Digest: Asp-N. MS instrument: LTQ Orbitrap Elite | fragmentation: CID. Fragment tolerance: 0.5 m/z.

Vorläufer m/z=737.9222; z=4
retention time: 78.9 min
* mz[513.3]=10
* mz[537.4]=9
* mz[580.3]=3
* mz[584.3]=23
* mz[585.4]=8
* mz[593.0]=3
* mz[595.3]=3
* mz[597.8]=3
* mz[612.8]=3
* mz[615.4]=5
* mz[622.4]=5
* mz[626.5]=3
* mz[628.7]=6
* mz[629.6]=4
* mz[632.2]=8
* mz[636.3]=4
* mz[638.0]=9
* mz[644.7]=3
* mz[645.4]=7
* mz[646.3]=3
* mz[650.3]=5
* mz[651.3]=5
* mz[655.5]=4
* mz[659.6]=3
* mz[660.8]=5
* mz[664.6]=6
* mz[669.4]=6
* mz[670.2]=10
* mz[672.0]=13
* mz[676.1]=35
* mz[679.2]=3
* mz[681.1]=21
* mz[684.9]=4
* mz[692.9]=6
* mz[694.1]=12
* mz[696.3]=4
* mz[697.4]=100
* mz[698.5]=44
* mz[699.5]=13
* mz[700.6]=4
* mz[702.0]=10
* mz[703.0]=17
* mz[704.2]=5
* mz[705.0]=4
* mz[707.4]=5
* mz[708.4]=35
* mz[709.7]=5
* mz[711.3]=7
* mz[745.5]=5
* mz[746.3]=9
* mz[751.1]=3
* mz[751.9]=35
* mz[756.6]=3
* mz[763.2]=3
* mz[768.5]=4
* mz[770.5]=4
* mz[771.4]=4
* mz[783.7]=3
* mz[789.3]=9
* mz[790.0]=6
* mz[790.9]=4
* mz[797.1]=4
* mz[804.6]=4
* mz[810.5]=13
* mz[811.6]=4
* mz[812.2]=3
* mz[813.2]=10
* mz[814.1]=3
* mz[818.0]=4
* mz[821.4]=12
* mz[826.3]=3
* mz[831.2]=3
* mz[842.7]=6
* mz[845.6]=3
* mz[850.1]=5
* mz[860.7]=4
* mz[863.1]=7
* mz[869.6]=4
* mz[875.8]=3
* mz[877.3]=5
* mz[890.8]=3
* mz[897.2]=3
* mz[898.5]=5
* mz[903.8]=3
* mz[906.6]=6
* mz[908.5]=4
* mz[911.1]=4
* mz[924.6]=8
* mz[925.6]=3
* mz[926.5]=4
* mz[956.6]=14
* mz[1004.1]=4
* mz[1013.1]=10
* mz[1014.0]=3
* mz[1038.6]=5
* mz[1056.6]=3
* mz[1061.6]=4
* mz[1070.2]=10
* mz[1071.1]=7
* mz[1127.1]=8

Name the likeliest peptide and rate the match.
DGDKTKWGGKGVLKAVGNVNNIIAPAVVK
Match probability: 0.99
Could also be: none

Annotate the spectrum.
- 513.3: y5
- 537.4: b10++
- 584.3: y6
- 585.4: y6 M+1
- 672.0: b13++
- 676.1: b20+++
- 697.4: y7
- 698.5: y7 M+1
- 789.3: b23+++
- 810.5: y8
- 811.6: y8 M+1
- 821.4: b16++
- 924.6: y9
- 925.6: y9 M+1
- 1013.1: b20++
- 1038.6: y10
- 1070.2: b21++
- 1127.1: b22++

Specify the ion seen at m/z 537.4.
That peak, m/z 537.4, is b10++: the first 10 residues (DGDKTKWGGK), charge 2+.